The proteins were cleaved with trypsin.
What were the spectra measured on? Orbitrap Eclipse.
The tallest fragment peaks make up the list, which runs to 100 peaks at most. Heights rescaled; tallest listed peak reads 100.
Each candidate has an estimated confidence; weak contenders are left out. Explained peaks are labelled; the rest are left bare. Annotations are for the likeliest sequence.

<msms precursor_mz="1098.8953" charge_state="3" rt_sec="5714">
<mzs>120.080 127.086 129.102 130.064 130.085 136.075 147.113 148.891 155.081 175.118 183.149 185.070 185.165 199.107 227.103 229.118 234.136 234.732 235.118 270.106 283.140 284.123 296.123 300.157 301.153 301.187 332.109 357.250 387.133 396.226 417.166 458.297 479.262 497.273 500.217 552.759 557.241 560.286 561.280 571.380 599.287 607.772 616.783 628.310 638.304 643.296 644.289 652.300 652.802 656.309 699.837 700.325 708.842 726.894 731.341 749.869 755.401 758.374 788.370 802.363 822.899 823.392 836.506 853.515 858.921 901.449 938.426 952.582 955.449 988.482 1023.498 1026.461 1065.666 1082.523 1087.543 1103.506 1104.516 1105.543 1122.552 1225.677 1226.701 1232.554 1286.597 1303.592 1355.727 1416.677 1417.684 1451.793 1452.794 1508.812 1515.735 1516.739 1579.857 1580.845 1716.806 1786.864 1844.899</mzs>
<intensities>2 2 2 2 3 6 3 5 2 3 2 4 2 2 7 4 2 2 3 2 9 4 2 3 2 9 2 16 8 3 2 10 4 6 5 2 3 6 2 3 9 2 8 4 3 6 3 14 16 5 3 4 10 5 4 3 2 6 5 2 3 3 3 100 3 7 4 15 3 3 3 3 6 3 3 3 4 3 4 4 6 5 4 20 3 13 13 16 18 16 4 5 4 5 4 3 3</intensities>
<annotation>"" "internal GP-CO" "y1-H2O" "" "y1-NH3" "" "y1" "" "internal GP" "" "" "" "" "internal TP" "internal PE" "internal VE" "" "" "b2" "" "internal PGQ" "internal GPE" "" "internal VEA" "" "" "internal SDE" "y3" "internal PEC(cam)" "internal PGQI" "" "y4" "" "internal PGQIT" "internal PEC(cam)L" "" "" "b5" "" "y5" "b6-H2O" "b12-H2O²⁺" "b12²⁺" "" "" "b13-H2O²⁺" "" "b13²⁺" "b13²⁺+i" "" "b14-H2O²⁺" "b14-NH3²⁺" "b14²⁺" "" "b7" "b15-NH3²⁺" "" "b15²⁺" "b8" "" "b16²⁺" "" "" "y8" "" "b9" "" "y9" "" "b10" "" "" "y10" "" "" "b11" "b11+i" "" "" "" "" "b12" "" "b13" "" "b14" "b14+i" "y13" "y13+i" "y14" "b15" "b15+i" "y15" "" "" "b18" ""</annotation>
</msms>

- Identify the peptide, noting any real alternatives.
  HPDPIGNGLSDEAIVEAAGPEC(cam)LVPGQITPIK, confident

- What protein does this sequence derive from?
  Uncharacterized protein (KIW84_031567, A0A9D5AVE4, Pisum sativum), residues 49 to 80.

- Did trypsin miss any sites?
  Missed cleavages: none.